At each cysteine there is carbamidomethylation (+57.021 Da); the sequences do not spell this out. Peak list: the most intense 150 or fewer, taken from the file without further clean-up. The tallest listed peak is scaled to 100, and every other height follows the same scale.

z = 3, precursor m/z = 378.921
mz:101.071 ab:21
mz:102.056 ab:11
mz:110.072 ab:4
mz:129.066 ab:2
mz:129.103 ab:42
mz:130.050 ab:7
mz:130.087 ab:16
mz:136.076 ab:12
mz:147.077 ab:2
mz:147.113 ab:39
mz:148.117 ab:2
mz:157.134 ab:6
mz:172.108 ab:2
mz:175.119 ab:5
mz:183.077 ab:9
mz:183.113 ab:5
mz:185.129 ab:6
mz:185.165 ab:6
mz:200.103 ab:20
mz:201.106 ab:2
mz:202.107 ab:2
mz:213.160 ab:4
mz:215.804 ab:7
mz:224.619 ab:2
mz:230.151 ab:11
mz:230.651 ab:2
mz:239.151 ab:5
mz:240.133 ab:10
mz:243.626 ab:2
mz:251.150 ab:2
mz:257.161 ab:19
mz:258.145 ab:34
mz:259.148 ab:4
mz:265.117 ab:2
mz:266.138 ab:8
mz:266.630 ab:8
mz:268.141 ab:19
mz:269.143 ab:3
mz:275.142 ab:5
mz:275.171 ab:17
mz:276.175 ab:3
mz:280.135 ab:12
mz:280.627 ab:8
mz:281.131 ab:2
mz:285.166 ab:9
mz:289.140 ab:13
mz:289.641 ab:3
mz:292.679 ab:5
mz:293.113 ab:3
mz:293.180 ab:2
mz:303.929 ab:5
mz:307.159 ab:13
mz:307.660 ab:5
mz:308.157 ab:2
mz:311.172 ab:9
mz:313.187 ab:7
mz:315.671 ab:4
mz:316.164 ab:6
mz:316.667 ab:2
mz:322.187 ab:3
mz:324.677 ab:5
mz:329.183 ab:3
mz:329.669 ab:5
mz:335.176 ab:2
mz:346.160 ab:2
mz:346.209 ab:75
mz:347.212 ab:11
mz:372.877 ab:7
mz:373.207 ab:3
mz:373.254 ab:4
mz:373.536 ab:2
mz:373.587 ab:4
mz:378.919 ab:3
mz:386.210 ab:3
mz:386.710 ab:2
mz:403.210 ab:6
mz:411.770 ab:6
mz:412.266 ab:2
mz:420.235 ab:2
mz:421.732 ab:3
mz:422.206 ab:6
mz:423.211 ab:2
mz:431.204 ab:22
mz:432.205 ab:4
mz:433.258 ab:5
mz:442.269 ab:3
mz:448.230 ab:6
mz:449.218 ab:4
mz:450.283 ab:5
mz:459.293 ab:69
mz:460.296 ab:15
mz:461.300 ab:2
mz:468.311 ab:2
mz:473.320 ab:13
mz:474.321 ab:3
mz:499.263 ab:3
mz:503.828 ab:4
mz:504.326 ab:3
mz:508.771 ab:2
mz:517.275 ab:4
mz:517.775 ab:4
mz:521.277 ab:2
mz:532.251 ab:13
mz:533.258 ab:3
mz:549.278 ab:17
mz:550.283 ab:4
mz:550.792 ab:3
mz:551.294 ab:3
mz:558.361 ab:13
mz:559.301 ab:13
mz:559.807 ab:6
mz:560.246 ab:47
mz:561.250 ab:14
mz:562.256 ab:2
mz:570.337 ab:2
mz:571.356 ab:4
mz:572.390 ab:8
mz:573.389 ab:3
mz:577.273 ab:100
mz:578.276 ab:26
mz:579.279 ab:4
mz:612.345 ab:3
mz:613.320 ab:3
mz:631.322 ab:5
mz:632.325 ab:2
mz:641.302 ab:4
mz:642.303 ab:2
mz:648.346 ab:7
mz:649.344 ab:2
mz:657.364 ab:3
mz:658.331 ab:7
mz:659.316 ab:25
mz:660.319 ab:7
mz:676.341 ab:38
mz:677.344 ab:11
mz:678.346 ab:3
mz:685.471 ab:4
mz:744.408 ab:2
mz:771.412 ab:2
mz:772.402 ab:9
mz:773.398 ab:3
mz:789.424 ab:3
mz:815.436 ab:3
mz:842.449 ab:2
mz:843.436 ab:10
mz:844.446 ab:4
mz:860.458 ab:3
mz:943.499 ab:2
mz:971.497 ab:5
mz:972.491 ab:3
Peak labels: y1 +R 175.119; y4 +GLK 473.320; y5 +V 572.390; y6 +L 685.471; y7++ +H 411.770; y8++ +L 468.311; y9++ +A 503.828; b4 450.283; b2-NH3 183.113; b4-NH3 433.258; parent+++ 378.919; immonium H 110.072; y4 iso1 474.321; y9++ iso1 504.326; y5 iso1 573.389
ID: KALHLVGLKR (90%)
Modified residues: none; Formula: C52H95N17O11; Bonds covered: 7 of 9; Protein's organism: Mus musculus; Observed mass: 1133.741 Da
Probably co-isolated: QRYEVLAQK, 3+, precursor 378.88. Ions: y1 147.113; y2 275.171; b2 285.166; y3 346.209; b3 448.230; y4 459.293; y5 558.361; b4 577.273; b5 676.341; b6 789.424

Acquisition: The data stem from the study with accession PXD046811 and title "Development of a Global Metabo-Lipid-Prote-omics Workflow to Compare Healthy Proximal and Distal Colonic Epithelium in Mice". Sample from Mus musculus. Experimental condition: genotype: wild type; health: healthy. Cleaved with trypsin. Fragmentation was carried out by HCD, with Q Exactive HF-X as the instrument.